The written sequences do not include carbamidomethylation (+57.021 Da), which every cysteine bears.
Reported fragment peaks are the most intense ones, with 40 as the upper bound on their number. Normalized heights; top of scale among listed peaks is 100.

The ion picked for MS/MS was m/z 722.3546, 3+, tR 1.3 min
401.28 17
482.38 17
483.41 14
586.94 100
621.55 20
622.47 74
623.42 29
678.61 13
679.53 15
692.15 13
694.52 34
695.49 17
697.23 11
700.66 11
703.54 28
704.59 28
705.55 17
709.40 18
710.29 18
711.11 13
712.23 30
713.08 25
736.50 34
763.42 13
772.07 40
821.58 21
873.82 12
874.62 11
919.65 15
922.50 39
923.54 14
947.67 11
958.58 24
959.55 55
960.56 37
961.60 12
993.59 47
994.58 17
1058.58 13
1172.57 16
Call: VDLPVVADIAPEQ(deam)DDSVEPR
Estimated confidence: 0.45
Identified fragments: y3 at 401.28 | y4-H2O at 482.38 | y10^2 at 586.94 | y11^2 at 622.47 | b7 at 694.52 | b7 13C at 695.49 | y13^2 at 736.50 | y14^2 at 772.07 | y15^2 at 821.58 | y17^2 at 919.65 | b9 at 922.50 | b9 13C at 923.54 | b18^2 at 947.67 | b10 at 993.59 | b10 13C at 994.58 | y10 at 1172.57

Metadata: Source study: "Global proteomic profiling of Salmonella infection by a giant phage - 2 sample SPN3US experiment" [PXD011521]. Digestion protease: trypsin. Measurements were performed with LTQ Orbitrap Velos as the instrument. Expect fragment mass errors of up to 0.5 m/z.